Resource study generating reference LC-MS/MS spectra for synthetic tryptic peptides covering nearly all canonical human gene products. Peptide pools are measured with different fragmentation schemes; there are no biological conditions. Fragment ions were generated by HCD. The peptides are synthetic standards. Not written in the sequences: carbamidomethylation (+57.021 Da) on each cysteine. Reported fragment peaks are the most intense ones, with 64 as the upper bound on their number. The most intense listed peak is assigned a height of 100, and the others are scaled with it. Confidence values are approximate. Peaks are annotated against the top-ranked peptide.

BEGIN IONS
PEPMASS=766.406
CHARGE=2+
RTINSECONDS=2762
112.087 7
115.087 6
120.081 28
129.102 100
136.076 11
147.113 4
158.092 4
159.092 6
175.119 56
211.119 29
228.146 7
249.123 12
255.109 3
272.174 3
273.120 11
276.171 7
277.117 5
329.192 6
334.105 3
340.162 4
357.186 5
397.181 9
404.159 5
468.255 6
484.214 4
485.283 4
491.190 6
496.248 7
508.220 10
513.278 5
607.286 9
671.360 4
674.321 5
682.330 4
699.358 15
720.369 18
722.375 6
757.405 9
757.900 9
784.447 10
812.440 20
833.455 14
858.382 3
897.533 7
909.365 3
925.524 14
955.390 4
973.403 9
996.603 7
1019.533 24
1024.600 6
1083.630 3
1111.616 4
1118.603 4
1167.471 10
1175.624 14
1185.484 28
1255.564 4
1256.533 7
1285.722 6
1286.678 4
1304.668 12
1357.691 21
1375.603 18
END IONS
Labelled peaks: 112.087 = Imm-R-NH3; 158.092 = y(1)-NH3; 159.092 = Imm-W; 175.119 = y(1); 211.119 = b(2)-NH3; 228.146 = b(2); 273.120 = y(2)-NH3; 329.192 = a(3); 334.105 = SMD internal; 340.162 = b(3)-NH3; 357.186 = b(3); 397.181 = b(4)-NH3; 404.159 = y(3)-NH3; 485.283 = a(5); 491.190 = y(4)-NH3; 496.248 = b(5)-NH3; 508.220 = y(4); 513.278 = b(5); 607.286 = y(5); 671.360 = a(6); 682.330 = b(6)-NH3; 699.358 = b(6); 720.369 = y(6); 722.375 = y(12)-NH3^2+; 757.405 = p-H2O^2+; 757.900 = p-H2O^2+ M+1; 784.447 = a(7); 812.440 = b(7); 833.455 = y(7); 897.533 = a(8); 925.524 = b(8); 996.603 = a(9); 1019.533 = y(8); 1024.600 = b(9); 1083.630 = a(10); 1111.616 = b(10); 1118.603 = y(9); 1175.624 = y(10); 1304.668 = y(11); 1357.691 = b(12)
Ranking:
1. AREGVWILVSMDR | 0.99
Modifications: none
Share of listed intensity explained: 59%
Measured neutral mass: 1530.797 Da
Residues the ladder does not order: A1-R2, M11-D12